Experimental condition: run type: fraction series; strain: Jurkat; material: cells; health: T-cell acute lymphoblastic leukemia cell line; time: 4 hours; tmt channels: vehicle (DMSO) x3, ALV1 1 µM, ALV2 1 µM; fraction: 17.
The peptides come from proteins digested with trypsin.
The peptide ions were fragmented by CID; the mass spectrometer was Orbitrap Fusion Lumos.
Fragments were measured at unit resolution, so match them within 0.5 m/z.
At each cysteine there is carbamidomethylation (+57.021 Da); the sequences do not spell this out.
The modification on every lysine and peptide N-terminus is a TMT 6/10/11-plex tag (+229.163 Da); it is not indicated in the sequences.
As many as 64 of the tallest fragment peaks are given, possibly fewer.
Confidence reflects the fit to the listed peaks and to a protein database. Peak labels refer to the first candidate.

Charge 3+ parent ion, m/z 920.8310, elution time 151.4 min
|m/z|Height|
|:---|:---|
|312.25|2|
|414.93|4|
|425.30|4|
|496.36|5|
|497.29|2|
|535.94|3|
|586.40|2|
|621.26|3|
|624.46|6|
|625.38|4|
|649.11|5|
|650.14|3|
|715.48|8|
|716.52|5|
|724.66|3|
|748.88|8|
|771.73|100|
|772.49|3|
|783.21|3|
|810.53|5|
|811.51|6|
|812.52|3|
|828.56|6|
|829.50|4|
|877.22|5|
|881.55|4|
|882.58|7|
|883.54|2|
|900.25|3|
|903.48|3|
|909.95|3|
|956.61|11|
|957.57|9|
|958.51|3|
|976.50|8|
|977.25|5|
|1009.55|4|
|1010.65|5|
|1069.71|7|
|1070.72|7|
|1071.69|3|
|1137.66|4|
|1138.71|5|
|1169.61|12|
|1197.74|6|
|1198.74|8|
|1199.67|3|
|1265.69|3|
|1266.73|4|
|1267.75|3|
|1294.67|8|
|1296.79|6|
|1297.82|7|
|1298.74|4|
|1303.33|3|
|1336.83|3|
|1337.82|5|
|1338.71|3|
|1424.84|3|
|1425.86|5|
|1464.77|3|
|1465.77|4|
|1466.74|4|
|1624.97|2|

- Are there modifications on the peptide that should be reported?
  Modifications to report: none.

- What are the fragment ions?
  312.25 → y(2)
425.30 → y(3)
496.36 → y(4)
497.29 → y(4) isotope
586.40 → b(3)
624.46 → y(5)
715.48 → b(4)
748.88 → b(11)++
811.51 → b(5)-NH3
828.56 → b(5)
829.50 → b(5) isotope
881.55 → y(7)
956.61 → b(6)
1009.55 → y(8)
1069.71 → b(7)
1137.66 → y(9)
1169.61 → a(8)
1197.74 → b(8)
1265.69 → y(10)
1296.79 → b(9)
1336.83 → y(11)
1424.84 → b(10)
1464.77 → y(12)

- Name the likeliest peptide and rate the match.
  QVEELQLQVQAQQQAWQALHR
ID confidence: 99%
Next best: -

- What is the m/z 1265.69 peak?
  The identity of the m/z 1265.69 peak is y(10): the last 10 residues (QQQAWQALHR), charge 1+.

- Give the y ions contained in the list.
  y2, y3, y4, y5, y7, y8, y9, y10, y11 and y12.